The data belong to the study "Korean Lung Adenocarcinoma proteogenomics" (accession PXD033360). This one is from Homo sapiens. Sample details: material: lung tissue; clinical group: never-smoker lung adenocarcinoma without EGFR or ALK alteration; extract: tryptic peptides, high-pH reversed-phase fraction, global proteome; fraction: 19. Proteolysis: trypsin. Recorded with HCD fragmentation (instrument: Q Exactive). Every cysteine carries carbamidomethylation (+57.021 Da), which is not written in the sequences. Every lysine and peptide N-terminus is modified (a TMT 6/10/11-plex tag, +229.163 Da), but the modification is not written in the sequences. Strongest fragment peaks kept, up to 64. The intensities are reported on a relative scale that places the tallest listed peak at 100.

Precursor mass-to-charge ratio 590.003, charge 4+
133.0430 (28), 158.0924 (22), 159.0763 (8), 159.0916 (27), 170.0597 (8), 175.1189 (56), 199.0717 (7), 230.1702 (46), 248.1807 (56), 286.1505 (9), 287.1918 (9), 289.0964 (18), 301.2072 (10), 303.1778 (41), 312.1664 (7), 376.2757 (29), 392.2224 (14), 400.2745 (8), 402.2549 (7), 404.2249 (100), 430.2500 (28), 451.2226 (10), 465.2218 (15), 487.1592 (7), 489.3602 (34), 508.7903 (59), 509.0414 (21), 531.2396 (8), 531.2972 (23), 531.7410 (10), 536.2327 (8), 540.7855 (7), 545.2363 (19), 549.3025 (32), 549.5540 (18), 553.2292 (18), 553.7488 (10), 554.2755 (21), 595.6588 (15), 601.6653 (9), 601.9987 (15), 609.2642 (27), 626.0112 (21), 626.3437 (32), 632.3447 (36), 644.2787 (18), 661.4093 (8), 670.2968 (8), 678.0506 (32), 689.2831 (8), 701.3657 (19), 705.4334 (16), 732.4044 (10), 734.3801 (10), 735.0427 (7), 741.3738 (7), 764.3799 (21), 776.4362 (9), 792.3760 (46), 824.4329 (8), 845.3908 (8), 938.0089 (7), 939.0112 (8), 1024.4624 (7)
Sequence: AETTCHCQCAGM[+15.9949]DWTGAR
P(correct): 90%
Elemental formula: C90[13C]4H146N29[15N]O33S4
Theoretical neutral mass: 2355.9656 Da
Explained intensity: 48%
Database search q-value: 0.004
Protein's organism: Homo sapiens
Order taken from the database: A10-W14, G16-A17
Peak assignments: 175.12 is y1, 303.18 is y3, 404.22 is y4, 301.21 is b1, 430.25 is b2, 531.30 is b3, 632.34 is b4, 792.38 is b5, 465.22 is b6^2, 545.24 is b7^2, 609.26 is b8^2, 689.28 is b9^2, 158.09 is y1-NH3, 286.15 is y3-NH3, 845.39 is y8-CH4SO, 536.23 is b7-H2O^2, 402.25 is a2, 764.38 is a5, 289.10 is int. CAG, 133.04 is C(cam) immonium, 159.09 is W immonium, 230.17 is whole tag